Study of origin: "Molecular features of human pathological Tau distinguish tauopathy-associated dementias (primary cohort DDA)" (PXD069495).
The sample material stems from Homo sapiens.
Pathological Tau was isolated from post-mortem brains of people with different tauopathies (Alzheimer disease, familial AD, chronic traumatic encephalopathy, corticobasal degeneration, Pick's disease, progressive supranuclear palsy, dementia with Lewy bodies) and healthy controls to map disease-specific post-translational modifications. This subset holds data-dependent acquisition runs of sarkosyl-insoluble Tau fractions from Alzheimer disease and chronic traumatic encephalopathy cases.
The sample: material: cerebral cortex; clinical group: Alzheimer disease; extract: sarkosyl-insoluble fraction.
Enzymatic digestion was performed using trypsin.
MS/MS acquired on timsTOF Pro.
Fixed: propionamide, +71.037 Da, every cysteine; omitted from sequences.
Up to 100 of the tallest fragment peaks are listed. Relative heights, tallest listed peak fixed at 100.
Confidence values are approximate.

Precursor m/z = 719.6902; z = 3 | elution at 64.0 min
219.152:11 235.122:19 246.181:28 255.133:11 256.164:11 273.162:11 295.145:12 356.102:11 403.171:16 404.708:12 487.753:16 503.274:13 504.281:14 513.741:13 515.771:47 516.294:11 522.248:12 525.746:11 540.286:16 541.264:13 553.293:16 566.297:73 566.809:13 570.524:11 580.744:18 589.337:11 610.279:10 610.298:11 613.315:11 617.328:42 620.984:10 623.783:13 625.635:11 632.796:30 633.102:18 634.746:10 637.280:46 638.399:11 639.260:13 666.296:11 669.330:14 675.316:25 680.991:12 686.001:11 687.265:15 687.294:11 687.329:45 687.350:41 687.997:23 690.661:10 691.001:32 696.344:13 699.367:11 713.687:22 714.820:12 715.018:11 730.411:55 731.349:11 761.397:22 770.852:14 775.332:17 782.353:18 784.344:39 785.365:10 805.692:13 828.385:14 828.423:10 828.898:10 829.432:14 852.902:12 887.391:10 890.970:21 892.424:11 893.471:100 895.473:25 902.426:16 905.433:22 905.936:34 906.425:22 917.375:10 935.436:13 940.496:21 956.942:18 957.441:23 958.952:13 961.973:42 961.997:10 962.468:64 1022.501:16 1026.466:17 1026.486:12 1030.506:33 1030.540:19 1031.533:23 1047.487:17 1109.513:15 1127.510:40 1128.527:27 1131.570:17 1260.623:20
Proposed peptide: PHLCDFIETHYLNEQVK
Match probability: 99%
Share of listed intensity explained: 47%; Bond coverage: 15 of 16; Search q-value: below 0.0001; Protein: Ferritin heavy chain (FTH1, P02794); Residues: 128-144; Residues the ladder does not order: V16-K17
Assigned peaks:
m/z 246.181: y_2
m/z 503.274: y_4
m/z 617.328: y_5
m/z 730.411: y_6
m/z 893.471: y_7
m/z 1030.540: y_8
m/z 515.771: y_8^2+
m/z 1131.570: y_9
m/z 566.297: y_9^2+
m/z 1260.623: y_10
m/z 687.350: y_11^2+
m/z 905.433: y_14^2+
m/z 961.973: y_15^2+
m/z 1030.506: y_16^2+
m/z 235.122: b_2
m/z 522.248: b_4
m/z 637.280: b_5
m/z 784.344: b_6
m/z 1026.466: b_8
m/z 513.741: b_8^2+
m/z 1127.510: b_9
m/z 632.796: b_10^2+
m/z 770.852: b_12^2+
m/z 892.424: b_14^2+
m/z 1109.513: b_9-H2O
m/z 623.783: b_10-H2O^2+
m/z 713.687: prec-H2O^3+
m/z 905.936: y_14^2+ isotope
m/z 962.468: y_15^2+ isotope